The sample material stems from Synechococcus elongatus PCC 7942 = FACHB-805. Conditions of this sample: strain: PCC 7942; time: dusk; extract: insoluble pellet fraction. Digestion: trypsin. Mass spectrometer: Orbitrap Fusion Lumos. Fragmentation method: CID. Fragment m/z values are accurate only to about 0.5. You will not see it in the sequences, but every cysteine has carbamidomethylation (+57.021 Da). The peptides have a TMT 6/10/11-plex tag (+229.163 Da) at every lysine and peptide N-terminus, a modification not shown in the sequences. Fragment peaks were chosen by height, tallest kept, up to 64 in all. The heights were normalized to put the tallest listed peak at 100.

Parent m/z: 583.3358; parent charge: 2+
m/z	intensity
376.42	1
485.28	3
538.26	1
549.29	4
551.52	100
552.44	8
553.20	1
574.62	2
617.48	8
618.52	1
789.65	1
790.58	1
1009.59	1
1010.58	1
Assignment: M[Oxidation]GDAAVK
Match confidence: fairly confident
PTMs: oxidation on M1
Formula: C44[13C]8H90N10[15N]2O15S
Calculated monoisotopic mass: 1164.6578 Da
Precursor mass error: -0.7 ppm
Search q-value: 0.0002
Taxon: Synechococcus elongatus
Residues the ladder does not order: M1-D3, A4-V6
Annotation:
376.42,y1+
549.29,b3+
617.48,y4+
618.52,y4+ M+1
790.58,b6+